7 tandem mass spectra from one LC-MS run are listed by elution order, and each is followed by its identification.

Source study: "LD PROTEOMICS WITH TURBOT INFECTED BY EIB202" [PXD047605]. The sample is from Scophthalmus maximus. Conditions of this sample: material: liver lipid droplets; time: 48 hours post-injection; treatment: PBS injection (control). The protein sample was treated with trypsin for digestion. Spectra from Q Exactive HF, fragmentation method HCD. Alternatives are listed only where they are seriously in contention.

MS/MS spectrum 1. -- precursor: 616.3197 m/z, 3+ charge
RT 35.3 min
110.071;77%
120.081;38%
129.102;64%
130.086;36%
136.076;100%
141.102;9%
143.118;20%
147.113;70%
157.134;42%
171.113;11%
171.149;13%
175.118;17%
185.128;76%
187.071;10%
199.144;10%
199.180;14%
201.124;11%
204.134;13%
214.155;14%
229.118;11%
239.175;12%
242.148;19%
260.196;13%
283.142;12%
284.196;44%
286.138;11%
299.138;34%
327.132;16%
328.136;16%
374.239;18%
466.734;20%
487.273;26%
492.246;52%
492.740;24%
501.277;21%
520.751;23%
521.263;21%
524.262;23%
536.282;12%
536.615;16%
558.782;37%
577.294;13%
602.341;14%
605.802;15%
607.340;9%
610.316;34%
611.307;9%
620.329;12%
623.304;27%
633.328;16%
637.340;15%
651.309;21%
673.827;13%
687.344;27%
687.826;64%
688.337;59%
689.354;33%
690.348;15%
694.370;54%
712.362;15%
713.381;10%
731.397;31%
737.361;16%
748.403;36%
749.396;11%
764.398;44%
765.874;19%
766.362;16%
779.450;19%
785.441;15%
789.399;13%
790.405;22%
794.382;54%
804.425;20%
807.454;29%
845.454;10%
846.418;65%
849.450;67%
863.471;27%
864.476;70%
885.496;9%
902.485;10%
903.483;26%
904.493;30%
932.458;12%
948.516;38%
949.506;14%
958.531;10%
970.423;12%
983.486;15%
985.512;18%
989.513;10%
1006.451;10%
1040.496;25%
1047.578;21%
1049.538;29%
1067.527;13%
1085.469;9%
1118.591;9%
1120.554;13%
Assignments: y1 = 147.11; y2 = 260.20; y4 = 374.24; y6 = 602.34; y7 = 731.40; y8 = 846.42; y9 = 983.49; y9(2+) = 492.25; y10 = 1040.50; y10(2+) = 520.75; y11(2+) = 577.29; y12(2+) = 605.80; b4 = 524.26; b5 = 637.34; b6 = 694.37; b7 = 807.45; b8 = 864.48; b9(2+) = 501.28; b10(2+) = 558.78; b11(2+) = 623.30; b12(2+) = 687.83; b13(2+) = 737.36; b14(2+) = 765.87; b15(2+) = 794.38; y1-H2O = 129.10; y1-NH3 = 130.09; y7-H2O = 713.38; b5-NH3 = 620.33; p-H2O(3+) = 610.32; int. IG-CO = 143.12; int. IG = 171.11; int. EV-CO = 201.12; int. EV = 229.12; int. EVG = 286.14; immonium H = 110.07; immonium F = 120.08; immonium Y = 136.08
Match: RGFYIGLGHDEEVGGLK
Assignment confidence: high
Probably co-isolated: IAVVTGAVM[Oxidation]GIGK, charge 2, m/z 616.36; its peaks: b2 = 185.13; y2 = 204.13; b3 = 284.20; y8 = 748.40; y9 = 849.45; y10 = 948.52

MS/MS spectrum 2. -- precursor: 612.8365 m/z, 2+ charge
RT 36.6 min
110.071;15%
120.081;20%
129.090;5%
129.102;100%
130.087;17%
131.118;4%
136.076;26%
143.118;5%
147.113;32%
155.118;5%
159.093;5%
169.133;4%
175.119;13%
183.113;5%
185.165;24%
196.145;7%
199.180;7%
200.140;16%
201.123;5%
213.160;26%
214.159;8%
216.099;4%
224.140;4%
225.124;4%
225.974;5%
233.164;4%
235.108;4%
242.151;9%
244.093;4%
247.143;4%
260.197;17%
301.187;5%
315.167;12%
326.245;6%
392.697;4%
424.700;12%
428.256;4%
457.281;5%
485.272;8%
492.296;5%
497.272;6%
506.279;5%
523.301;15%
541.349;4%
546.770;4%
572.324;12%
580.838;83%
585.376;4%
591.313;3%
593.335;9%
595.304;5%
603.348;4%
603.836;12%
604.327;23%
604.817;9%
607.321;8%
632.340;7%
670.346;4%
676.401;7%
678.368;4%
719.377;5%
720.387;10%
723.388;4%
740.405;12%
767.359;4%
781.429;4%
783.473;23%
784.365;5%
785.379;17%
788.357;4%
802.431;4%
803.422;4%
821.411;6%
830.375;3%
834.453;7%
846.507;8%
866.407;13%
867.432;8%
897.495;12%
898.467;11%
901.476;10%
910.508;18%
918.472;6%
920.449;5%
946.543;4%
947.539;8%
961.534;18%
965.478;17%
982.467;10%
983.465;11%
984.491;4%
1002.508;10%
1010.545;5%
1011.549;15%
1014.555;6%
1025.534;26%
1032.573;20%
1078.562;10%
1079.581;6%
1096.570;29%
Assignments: y1 = 147.11; y2 = 260.20; y5 = 593.34; y6 = 740.41; y8 = 910.51; y9 = 1025.53; y10 = 1096.57; b2 = 200.14; b3 = 315.17; b5 = 485.27; b6 = 632.34; b7 = 719.38; b8 = 866.41; b9 = 965.48; b10 = 1078.56; y1-H2O = 129.10; y1-NH3 = 130.09; y6-CH4SO = 676.40; y8-CH4SO = 846.51; y9-CH4SO = 961.53; y10-CH4SO = 1032.57; b2-NH3 = 183.11; b8-H2O(2+) = 424.70; b9-CH4SO = 901.48; a5 = 457.28; p-CH4SO(2+) = 580.84; p-H2O(2+) = 603.84; p-NH3(2+) = 604.33; int. ADG = 244.09; immonium F = 120.08
Match: KADGLFSM[Oxidation]VLK
Assignment confidence: high

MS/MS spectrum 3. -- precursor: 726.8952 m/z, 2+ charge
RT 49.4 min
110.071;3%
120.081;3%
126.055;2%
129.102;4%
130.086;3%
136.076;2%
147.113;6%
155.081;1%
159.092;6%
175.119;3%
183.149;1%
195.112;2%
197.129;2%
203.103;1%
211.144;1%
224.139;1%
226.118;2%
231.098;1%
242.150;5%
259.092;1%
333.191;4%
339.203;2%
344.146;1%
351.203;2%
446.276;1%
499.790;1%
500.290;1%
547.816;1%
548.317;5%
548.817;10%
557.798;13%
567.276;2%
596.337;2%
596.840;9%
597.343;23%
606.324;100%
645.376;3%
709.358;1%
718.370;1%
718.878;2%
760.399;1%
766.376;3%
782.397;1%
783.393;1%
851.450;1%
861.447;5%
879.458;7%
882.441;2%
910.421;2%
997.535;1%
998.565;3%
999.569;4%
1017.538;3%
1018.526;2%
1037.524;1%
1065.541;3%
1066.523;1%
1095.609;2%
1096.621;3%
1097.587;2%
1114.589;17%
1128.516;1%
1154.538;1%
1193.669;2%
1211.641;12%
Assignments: y1 = 147.11; y2 = 333.19; y3 = 446.28; y5 = 645.38; y6 = 760.40; y7 = 861.45; y9 = 1017.54; y10 = 1114.59; y10(2+) = 557.80; y11 = 1211.64; y11(2+) = 606.32; b3 = 242.15; b4 = 339.20; b10 = 879.46; y1-H2O = 129.10; y1-NH3 = 130.09; b3-H2O = 224.14; int. PG = 155.08; int. LP-CO = 183.15; int. PP = 195.11; int. LP = 211.14; int. PPGV = 351.20; int. PPGVTD = 567.28; immonium W = 159.09
Match: GALPPGVTDAQLWK
Assignment confidence: high

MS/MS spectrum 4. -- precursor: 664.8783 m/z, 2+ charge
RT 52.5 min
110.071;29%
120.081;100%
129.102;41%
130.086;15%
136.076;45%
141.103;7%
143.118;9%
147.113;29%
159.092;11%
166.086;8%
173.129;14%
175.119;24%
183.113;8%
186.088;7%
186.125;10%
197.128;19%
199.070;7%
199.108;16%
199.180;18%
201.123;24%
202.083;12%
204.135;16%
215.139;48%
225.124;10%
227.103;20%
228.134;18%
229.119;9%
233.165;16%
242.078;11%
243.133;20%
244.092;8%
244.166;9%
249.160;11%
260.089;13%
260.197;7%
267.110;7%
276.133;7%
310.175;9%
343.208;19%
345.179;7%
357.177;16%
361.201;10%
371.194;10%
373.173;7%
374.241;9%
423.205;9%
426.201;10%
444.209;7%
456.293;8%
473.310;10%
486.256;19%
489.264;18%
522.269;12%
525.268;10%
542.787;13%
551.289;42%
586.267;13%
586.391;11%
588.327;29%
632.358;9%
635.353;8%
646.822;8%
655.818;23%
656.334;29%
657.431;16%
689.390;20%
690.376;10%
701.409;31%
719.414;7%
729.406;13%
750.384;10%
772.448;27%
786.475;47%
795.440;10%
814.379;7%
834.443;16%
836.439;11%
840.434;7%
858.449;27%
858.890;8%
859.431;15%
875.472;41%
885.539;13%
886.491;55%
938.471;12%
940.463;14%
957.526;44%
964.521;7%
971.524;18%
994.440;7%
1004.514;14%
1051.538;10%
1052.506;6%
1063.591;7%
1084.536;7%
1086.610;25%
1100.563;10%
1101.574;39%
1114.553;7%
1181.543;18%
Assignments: y1 = 147.11; y2 = 260.20; y3 = 374.24; y4 = 473.31; y5 = 586.39; y6 = 657.43; y7 = 786.48; y8 = 885.54; y10 = 1086.61; b2 = 243.13; b4 = 444.21; y1-H2O = 129.10; y1-NH3 = 130.09; b2-H2O = 225.12; b4-H2O = 426.20; b5-H2O = 525.27; b9-NH3 = 938.47; b10-H2O = 1051.54; a2 = 215.14
Match: ELSNVEALVNLK
Assignment confidence: high
Probably co-isolated: LNELEC[Carbamidomethyl]LLPAR, charge 2, m/z 664.36; its peaks: y1 = 175.12; b2 = 228.13; y3 = 343.21; b3 = 357.18; y4 = 456.29; y6 = 729.41; y7 = 858.45

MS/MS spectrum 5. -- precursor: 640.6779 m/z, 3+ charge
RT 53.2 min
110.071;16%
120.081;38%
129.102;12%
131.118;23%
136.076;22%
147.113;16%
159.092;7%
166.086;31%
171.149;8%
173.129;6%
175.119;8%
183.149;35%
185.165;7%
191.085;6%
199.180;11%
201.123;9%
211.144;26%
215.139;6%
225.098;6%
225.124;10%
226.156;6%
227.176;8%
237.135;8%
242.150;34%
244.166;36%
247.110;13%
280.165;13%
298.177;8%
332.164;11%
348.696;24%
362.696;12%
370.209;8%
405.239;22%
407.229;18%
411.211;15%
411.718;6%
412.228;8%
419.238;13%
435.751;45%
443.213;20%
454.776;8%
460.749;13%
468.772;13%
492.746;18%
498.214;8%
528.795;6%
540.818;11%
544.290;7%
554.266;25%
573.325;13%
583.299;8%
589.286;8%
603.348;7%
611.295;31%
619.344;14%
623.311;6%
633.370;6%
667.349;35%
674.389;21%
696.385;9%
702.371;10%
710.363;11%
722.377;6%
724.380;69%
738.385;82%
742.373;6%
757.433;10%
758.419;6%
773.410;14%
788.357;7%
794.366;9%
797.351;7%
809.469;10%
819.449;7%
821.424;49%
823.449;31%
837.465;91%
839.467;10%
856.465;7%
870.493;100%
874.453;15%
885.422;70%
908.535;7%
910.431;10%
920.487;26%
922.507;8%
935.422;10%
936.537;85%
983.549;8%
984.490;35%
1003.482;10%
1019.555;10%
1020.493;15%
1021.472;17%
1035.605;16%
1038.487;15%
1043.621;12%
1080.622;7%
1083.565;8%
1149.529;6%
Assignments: y1 = 147.11; y2 = 244.17; y3 = 407.23; y4 = 554.27; y5 = 667.35; y6 = 738.39; y7 = 885.42; y7(2+) = 443.21; y8 = 984.49; y8(2+) = 492.75; y9 = 1083.57; b2 = 227.18; b5 = 611.30; b6 = 724.38; b6(2+) = 362.70; b7 = 837.47; b7(2+) = 419.24; b8 = 936.54; b8(2+) = 468.77; b9 = 1035.61; y1-H2O = 129.10; y2-H2O = 226.16; y5-CH4SO = 603.35; y6-CH4SO = 674.39; y7-CH4SO = 821.42; y8-CH4SO = 920.49; y8-CH4SO(2+) = 460.75; y9-CH4SO = 1019.56; b7-H2O = 819.45; a2 = 199.18; a5 = 583.30; a6 = 696.39; a7 = 809.47; a8 = 908.54; p-CH4SO(3+) = 619.34; int. LS-CO = 173.13; int. LS = 201.12; int. SH = 225.10; int. VM[Oxidation] = 247.11; int. M[Oxidation]AI = 332.16; int. LSHC[Carbamidomethyl] = 498.21; immonium H = 110.07; immonium Y = 136.08
Match: LLSHC[Carbamidomethyl]ILVVM[Oxidation]AIM[Oxidation]YPK
Assignment confidence: high

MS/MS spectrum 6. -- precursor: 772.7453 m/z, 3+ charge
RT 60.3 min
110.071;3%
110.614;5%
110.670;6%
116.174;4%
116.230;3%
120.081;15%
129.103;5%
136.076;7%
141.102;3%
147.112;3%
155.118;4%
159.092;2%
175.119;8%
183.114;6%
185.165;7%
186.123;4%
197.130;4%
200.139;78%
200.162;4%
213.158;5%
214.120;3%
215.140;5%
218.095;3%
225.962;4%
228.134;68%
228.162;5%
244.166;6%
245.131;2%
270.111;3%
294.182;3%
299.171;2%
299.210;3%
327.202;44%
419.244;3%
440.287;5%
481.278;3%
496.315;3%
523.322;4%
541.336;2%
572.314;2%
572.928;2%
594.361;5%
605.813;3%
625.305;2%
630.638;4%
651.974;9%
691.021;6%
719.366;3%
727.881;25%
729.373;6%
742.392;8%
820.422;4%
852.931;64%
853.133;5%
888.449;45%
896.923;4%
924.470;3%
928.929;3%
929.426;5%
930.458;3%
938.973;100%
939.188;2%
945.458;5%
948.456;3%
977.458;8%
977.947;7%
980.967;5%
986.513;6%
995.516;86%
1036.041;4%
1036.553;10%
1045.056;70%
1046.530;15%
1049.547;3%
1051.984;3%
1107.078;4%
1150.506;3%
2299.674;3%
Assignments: y1 = 175.12; y3 = 419.24; y6 = 742.39; y13(2+) = 727.88; y15(2+) = 852.93; y16(2+) = 888.45; y17(2+) = 938.97; y18(2+) = 995.52; y19(2+) = 1045.06; b2 = 228.13; b3 = 327.20; b4 = 440.29; b5 = 541.34; y9-NH3 = 1049.55; y13-NH3(2+) = 719.37; y17-NH3(2+) = 930.46; y18-H2O(2+) = 986.51; y19-H2O(2+) = 1036.04; b5-H2O = 523.32; b6-H2O = 594.36; a2 = 200.14; a3 = 299.21; int. IV-CO = 185.17; int. LT-H2O = 197.13; int. IV = 213.16; int. LT = 215.14; int. PF = 245.13; immonium F = 120.08; immonium Y = 136.08
Match: NIVLTAYSPFGSPARPPEMIR
Assignment confidence: high

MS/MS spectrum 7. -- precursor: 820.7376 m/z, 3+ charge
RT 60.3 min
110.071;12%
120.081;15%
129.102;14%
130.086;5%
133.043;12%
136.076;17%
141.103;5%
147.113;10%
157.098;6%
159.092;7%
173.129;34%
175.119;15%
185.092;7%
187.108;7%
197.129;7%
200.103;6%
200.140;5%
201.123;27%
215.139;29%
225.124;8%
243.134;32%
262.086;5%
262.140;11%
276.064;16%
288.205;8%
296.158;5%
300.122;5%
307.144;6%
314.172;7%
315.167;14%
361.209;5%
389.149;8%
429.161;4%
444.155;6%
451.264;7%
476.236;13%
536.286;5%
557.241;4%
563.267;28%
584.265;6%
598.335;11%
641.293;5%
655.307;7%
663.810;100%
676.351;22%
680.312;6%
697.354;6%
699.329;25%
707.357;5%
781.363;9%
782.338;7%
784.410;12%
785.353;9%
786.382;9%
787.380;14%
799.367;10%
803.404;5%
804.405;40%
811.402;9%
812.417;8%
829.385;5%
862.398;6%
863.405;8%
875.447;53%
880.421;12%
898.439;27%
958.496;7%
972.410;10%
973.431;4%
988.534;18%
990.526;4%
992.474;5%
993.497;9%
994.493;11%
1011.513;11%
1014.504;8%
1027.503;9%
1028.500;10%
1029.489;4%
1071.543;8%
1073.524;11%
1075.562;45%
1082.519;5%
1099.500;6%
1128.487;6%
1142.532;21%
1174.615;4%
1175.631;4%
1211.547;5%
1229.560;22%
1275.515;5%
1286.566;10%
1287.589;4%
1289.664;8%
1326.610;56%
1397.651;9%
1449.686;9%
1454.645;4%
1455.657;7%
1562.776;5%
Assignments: y1 = 147.11; y2 = 262.14; y3 = 361.21; y4 = 476.24; y5 = 563.27; y6 = 676.35; y7 = 804.41; y8 = 875.45; y9 = 988.53; y10 = 1075.56; y12 = 1289.66; y13 = 1449.69; y14 = 1562.78; y20(2+) = 1073.52; b2 = 201.12; b3 = 315.17; b6 = 641.29; b8 = 799.37; b9 = 898.44; b10 = 1011.51; b12 = 1286.57; y1-H2O = 129.10; y1-NH3 = 130.09; y7-NH3 = 787.38; b8-NH3 = 782.34; b9-H2O = 880.42; b10-H2O = 993.50; b10-NH3 = 994.49; b14-H2O = 1454.65; b14-NH3 = 1455.66; a2 = 173.13; int. VS = 187.11; int. AQ = 200.10; int. C[Carbamidomethyl]D = 276.06; int. IC[Carbamidomethyl]D = 389.15; int. PNDGTV = 584.27; immonium C(cam) = 133.04
Match: SINPNDGTVIC[Carbamidomethyl]DVSLAQISDVDK
Assignment confidence: high
Probably co-isolated: ELAPSDENWFYIR, charge 2, m/z 820.39; its peaks: y1 = 175.12; b2 = 243.13; y2 = 288.21; b3 = 314.17; y3 = 451.26; y4 = 598.34; y7 = 1027.50; y8 = 1142.53; y9 = 1229.56; y10 = 1326.61; y11 = 1397.65